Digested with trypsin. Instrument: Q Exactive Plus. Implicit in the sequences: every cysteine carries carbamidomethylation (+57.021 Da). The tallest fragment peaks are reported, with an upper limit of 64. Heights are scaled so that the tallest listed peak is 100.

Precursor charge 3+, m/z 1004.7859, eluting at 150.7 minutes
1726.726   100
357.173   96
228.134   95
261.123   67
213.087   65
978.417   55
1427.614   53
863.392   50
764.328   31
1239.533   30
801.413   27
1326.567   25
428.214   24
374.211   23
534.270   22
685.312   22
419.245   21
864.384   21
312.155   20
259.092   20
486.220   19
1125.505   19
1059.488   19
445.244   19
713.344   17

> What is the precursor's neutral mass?
Evaluating 3 × (m/z − 1.00728) gives 3011.336 Da.

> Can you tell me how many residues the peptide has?
Residue count: 27.

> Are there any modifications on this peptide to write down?
Nope.

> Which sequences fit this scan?
#1 NLEAPYIPDVSSPSDTSNFDVDDDMLR	99%

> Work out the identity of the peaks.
{"y15": 1726.73, "b3": 357.17, "b2": 228.13, "int PY": 261.12, "int PD": 213.09, "y8": 978.42, "y12": 1427.61, "y7": 863.39, "y6": 764.33, "y10": 1239.53, "b7": 801.41, "y11": 1326.57, "b4": 428.21, "int PYI": 374.21, "y4": 534.27, "y3": 419.25, "int PDV": 312.16, "int PDVSS": 486.22, "int APYI": 445.24}

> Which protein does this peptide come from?
Serine/threonine-protein kinase MRCK beta (Cdc42bpb, Q7TT50), residues 352 to 378.

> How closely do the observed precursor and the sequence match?
Referenced to the computed m/z of 1004.7854, the error is +0.5 ppm.

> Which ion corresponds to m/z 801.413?
Peak at m/z 801.413, assigned b7: the first 7 residues (NLEAPYI), charge 1+.

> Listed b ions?
b2, b3, b4 and b7.